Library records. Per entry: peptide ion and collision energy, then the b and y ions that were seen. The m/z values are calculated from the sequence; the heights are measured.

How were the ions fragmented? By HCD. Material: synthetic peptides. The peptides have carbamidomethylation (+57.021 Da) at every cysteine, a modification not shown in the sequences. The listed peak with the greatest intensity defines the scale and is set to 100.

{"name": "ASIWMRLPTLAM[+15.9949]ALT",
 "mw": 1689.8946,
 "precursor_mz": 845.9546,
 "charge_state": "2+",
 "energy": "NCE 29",
 "peakList": [[120.07,5,"y1"],[159.08,3,"b2"],[233.15,17,"y2"],[272.16,9,"b3"],[451.22,7,"y4"],[458.24,13,"b4"],[522.26,7,"y5"],[528.79,10,"b9^2"],[585.33,32,"b10^2"],[589.28,4,"b5"],[620.85,76,"b11^2"],[694.36,100,"b12^2"],[729.88,65,"b13^2"],[745.38,33,"b6"],[786.43,8,"b14^2"],[833.44,19,"y8"],[858.47,71,"b7"],[955.52,5,"b8"],[1056.57,29,"b9"],[1102.63,9,"y10"],[1169.65,63,"b10"],[1233.67,13,"y11"],[1240.69,61,"b11"],[1387.72,18,"b12"],[1419.75,5,"y12"],[1458.76,29,"b13"]]}

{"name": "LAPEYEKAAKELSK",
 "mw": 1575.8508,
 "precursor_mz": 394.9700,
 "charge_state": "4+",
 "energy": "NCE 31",
 "peakList": [[147.11,16,"y1"],[185.13,24,"b2"],[234.14,18,"y2"],[302.69,2,"y5^2"],[338.21,11,"y6^2"],[347.23,10,"y3"],[373.72,10,"y7^2"],[389.55,2,"y10^3"],[437.77,12,"y8^2"],[464.92,100,"y12^3"],[476.27,12,"y4"],[488.60,2,"y13^3"],[502.29,8,"y9^2"],[583.82,32,"y10^2"],[604.37,8,"y5"],[648.35,32,"y11^2"],[675.40,14,"y6"],[696.87,7,"y12^2"],[746.44,14,"y7"],[874.54,6,"y8"],[1003.58,3,"y9"]]}

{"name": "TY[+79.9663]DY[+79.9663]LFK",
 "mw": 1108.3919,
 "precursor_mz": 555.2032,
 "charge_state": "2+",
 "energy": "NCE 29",
 "peakList": [[147.11,100,"y1"],[294.18,43,"y2"],[345.08,62,"b2"],[460.11,14,"b3"],[703.14,24,"b4"],[765.32,88,"y5"],[1008.35,81,"y6"]]}

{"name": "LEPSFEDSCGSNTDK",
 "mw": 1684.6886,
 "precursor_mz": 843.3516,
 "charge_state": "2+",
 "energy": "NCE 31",
 "peakList": [[147.11,7,"y1"],[243.13,19,"b2"],[262.14,8,"y2"],[363.19,6,"y3"],[477.23,6,"y4"],[564.26,7,"y5"],[621.28,18,"y6"],[630.25,4,"y11^2"],[722.29,100,"y13^2"],[781.31,17,"y7"],[868.35,38,"y8"],[983.37,43,"y9"],[1112.42,38,"y10"],[1259.48,39,"y11"],[1346.52,40,"y12"],[1443.57,30,"y13"]]}

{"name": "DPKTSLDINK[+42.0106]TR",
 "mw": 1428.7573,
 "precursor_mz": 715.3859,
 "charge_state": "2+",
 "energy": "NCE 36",
 "peakList": [[175.12,7,"y1"],[213.09,8,"b2"],[276.17,3,"y2"],[341.18,5,"b3"],[442.23,4,"b4"],[446.27,3,"y3"],[545.30,1,"y9^2"],[560.32,11,"y4"],[609.35,14,"y10^2"],[642.35,4,"b6"],[657.87,16,"y11^2"],[673.40,41,"y5"],[788.43,32,"y6"],[901.51,20,"y7"],[988.54,61,"y8"],[1089.59,100,"y9"],[1217.68,11,"y10"]]}

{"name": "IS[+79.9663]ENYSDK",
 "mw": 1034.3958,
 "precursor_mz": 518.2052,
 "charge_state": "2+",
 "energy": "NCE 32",
 "peakList": [[147.11,44,"y1"],[262.14,48,"y2"],[281.09,16,"b2"],[349.17,100,"y3"],[512.24,65,"y4"],[626.28,82,"y5"],[755.32,47,"y6"],[922.32,61,"y7"]]}